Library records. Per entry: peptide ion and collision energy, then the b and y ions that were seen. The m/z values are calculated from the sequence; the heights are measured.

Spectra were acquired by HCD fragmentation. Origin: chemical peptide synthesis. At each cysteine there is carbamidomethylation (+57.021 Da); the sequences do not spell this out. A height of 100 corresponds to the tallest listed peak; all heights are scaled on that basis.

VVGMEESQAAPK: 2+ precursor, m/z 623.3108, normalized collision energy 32
• 147.113:5% y1
• 199.144:49% b2
• 244.166:44% y2
• 256.166:41% b3
• 301.169:1% y6²⁺
• 315.203:17% y3
• 386.240:11% y4
• 387.206:1% b4
• 430.211:1% y8²⁺
• 495.732:3% y9²⁺
• 514.298:5% y5
• 516.249:1% b5
• 524.242:1% y10²⁺
• 573.777:4% y11²⁺
• 601.330:18% y6
• 645.291:1% b6
• 730.373:23% y7
• 859.416:37% y8
• 931.419:1% b9
• 990.456:9% y9
• 1002.456:1% b10
• 1047.478:100% y10
• 1146.546:6% y11

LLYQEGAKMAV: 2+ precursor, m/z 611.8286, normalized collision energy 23
• 118.086:22% y1
• 189.123:28% y2
• 227.175:74% b2
• 320.164:12% y3
• 390.239:16% b3
• 448.259:16% y4
• 452.250:12% b8²⁺
• 498.745:79% y9²⁺
• 517.771:19% b9²⁺
• 518.297:15% b4
• 553.289:49% b10²⁺
• 555.287:7% y10²⁺
• 576.317:53% y6
• 647.340:19% b5
• 705.360:52% y7
• 775.398:23% b7
• 833.419:31% y8
• 903.493:19% b8
• 996.482:100% y9
• 1034.534:39% b9
• 1105.571:27% b10
• 1109.566:14% y10

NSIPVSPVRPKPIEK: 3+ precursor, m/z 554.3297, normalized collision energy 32
• 147.113:5% y1
• 202.082:14% b2
• 276.155:3% y2
• 315.166:13% b3
• 486.292:4% y4
• 532.335:3% y9²⁺
• 575.851:11% y10²⁺
• 625.385:5% y11²⁺
• 673.911:100% y12²⁺
• 711.440:1% y6
• 730.453:9% y13²⁺
• 773.969:1% y14²⁺
• 1063.662:5% y9
• 1150.694:5% y10
• 1249.763:1% y11

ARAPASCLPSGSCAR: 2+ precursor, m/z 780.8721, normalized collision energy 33
• 175.119:65% y1
• 228.146:52% b2
• 299.183:37% b3
• 631.784:79% y12²⁺
• 658.298:18% b13²⁺
• 667.303:32% y13²⁺
• 734.325:100% y7
• 827.419:80% b8
• 847.409:28% y8
• 1007.440:23% y9
• 1094.472:55% y10
• 1165.509:23% y11
• 1262.562:97% y12
• 1315.588:29% b13
• 1333.599:72% y13
• 1386.625:18% b14